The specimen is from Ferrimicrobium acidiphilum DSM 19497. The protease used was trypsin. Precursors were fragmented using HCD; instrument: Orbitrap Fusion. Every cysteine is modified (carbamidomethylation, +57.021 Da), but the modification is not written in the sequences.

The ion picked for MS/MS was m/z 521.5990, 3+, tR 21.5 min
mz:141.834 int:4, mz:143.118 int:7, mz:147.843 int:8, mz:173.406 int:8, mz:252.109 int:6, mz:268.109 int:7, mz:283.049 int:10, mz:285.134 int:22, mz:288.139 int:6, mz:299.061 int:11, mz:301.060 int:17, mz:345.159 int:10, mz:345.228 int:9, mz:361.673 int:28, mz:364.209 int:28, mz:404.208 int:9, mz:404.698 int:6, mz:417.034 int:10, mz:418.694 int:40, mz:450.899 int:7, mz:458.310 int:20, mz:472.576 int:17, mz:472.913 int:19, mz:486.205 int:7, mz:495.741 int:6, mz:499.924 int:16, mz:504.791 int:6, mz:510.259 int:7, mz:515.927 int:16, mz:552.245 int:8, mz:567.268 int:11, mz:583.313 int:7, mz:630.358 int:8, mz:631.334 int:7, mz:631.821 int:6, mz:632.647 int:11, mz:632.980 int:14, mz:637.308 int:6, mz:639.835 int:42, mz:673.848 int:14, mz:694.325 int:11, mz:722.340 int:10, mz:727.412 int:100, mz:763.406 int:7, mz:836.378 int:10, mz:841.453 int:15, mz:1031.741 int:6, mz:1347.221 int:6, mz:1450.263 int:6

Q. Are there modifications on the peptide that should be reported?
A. No, there is none to report.

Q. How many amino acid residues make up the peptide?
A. 14 residues long.

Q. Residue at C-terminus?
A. R, arginine.

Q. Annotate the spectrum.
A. 252.109 (int HN), 285.134 (b2), 345.228 (y3), 361.673 (b6++), 364.209 (y7++), 418.694 (b7++), 458.310 (y4), 472.576 (y13+++), 472.913 (y13+++ isotope), 486.205 (b4), 515.927 (prec-NH3+++), 567.268 (b5-H2O), 630.358 (y6), 639.835 (y12++), 722.340 (b6), 727.412 (y7), 836.378 (b7), 841.453 (y8)

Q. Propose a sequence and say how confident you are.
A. FHNSVHNPGDIGIR
Match probability: 99%
Not ruled out: -